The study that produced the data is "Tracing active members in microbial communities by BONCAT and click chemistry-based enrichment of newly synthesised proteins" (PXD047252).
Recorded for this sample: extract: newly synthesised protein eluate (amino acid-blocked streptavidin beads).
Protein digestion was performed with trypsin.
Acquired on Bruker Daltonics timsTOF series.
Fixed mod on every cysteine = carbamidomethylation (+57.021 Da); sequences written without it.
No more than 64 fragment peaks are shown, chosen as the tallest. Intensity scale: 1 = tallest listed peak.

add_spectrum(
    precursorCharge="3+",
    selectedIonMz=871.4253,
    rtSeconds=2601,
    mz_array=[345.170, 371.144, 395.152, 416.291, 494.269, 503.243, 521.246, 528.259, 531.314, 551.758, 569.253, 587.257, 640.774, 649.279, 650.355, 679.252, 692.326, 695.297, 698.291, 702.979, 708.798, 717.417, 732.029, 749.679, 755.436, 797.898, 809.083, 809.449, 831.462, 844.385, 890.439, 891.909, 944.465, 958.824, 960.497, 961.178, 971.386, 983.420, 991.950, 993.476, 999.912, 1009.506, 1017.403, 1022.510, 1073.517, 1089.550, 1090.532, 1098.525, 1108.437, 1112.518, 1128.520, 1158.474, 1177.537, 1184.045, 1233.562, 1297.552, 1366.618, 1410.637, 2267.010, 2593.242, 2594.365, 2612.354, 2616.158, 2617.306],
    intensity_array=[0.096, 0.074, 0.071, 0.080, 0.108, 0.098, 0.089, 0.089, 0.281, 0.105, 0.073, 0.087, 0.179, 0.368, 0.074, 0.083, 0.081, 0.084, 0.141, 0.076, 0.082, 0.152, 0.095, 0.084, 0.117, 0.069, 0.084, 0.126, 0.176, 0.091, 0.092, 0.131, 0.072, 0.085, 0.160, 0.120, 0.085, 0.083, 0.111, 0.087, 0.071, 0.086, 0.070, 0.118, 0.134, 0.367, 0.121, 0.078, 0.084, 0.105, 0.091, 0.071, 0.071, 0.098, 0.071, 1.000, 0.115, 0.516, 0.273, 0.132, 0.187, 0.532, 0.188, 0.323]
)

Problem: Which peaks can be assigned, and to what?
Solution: y4 (416.291), y5 (531.314), y7 (717.417), y8 (831.462), y9 (960.497), y10 (1089.550), b8 (1022.510), b10 (1297.552), b10^2 (649.279), b11 (1410.637), b16^2 (991.950), b20^2 (1184.045), b8-17^2 (503.243), b10-17^2 (640.774), b16-17^2 (983.420)

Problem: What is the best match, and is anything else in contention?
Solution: NTLLHEQWCDLLEENSVDAVKV 99%

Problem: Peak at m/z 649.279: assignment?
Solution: The peak at m/z 649.279 comes from b10^2, that is, the first 10 residues (NTLLHEQWCD), charge 2+.

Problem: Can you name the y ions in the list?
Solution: y4, y5, y7, y8, y9 and y10.